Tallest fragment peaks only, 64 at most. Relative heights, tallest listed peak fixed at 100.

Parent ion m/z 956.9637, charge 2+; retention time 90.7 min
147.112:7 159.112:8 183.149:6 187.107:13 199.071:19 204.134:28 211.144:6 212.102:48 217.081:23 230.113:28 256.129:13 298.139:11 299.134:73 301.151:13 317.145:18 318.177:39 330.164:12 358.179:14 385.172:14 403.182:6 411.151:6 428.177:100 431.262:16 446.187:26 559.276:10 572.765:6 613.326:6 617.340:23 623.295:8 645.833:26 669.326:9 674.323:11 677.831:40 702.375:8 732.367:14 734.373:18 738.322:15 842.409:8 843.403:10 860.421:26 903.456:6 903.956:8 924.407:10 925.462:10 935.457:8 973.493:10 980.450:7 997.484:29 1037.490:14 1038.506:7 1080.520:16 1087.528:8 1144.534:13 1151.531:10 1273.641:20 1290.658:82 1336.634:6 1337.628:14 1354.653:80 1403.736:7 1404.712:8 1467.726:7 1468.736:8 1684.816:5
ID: [Carbamyl]-SVSELPIM[Oxidation]HQDWLNGK
How sure: 0.90
Monoisotopic mass: 1911.9149 Da | Error: -1.1 ppm | Share of listed intensity explained: 81% | Cleavages seen: 13 of 15 | Order not fixed by the main ion series: S1-V2, P6-I7
Peak annotations: y1 at 147.112, int. LP-CO at 183.149, y2-NH3 at 187.107, int. SE-H2O at 199.071, y2 at 204.134, int. LP at 211.144, b2-H2O at 212.102, int. SE at 217.081, b2 at 230.113, b3-H2O at 299.134, y3-NH3 at 301.151, b3 at 317.145, y3 at 318.177, int. SEL at 330.164, int. PIM[Oxidation] at 358.179, b4-H2O at 428.177, y4 at 431.262, b4 at 446.187, b5 at 559.276, y9++ at 572.765, y5 at 617.340, int. PIM[Oxidation]HQ at 623.295, y11-CH4SO++ at 645.833, y11++ at 677.831, y12-CH4SO++ at 702.375, y6 at 732.367, y12++ at 734.373, int. PIM[Oxidation]HQD at 738.322, y14++ at 842.409, y7-NH3 at 843.403, y7 at 860.421, y8-NH3 at 980.450, y8 at 997.484, y9-CH4SO at 1080.520, y11-CH4SO at 1290.658, y11-H2O at 1336.634, y11-NH3 at 1337.628, y11 at 1354.653, y12-CH4SO at 1403.736, y12 at 1467.726, y12 M+1 at 1468.736

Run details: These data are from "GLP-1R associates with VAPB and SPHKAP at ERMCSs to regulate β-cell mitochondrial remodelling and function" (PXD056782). The sample was sourced from Rattus norvegicus. The sample: material: beta cell line (insulinoma cells); extract: anti-FLAG co-immunoprecipitate, on-bead tryptic digest. Proteins were proteolysed with trypsin. Note that the data were acquired on Q Exactive with HCD fragmentation.